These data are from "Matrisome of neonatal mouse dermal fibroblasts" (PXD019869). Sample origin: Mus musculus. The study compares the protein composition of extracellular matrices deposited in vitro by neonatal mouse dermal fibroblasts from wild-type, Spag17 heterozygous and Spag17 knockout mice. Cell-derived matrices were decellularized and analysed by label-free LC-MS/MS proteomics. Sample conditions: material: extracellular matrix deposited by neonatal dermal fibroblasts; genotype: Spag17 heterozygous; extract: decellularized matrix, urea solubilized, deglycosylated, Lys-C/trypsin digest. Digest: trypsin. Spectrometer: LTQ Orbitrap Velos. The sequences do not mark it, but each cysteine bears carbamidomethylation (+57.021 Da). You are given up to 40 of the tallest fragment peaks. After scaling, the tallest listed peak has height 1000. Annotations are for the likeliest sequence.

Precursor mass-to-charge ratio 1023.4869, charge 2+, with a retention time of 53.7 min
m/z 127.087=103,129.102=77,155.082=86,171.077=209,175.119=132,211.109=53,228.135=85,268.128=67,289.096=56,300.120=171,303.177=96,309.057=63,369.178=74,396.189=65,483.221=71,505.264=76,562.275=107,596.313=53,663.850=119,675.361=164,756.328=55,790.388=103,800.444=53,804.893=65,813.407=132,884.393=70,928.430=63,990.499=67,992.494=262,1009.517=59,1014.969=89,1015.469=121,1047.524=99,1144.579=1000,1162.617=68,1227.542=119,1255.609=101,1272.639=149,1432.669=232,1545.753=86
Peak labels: 175.119 is y1+ +R; 303.177 is y3+ +AG; 562.275 is y5+ +CV; 675.361 is y6+ +I; 790.388 is y7+ +D; 990.499 is y9+ +SL; 1047.524 is y10+ +G; 1144.579 is y11+ +P; 1272.639 is y12+ +Q; 1432.669 is y13+ +C; 1545.753 is y14+ +L; 228.135 is b2+ +VQ; 1255.609 is y12-NH3+; 211.109 is b2-NH3+; 483.221 is b5-H2O+; 756.328 is b7-H2O+; 884.393 is b8-H2O+; 1014.969 is precursor-NH3++; 127.087 is int. PG-CO; 155.082 is int. PG; 289.096 is int. CQ; 1015.469 is precursor-NH3++ isotope
Likeliest peptide: VQDGTLCQPGSLDICVAGR
Match confidence: secure
Alternative assignments: nothing close
Molecular formula: C83H140N26O30S2; Monoisotopic mass: 2044.9670 Da; Precursor mass error: -3.8 ppm; Share of listed intensity explained: 64%; Bond coverage: 12 of 18; From protein: ADAMTS-like protein 4 (Adamtsl4, Q80T21); Residues: 401-419; Taxon: Mus musculus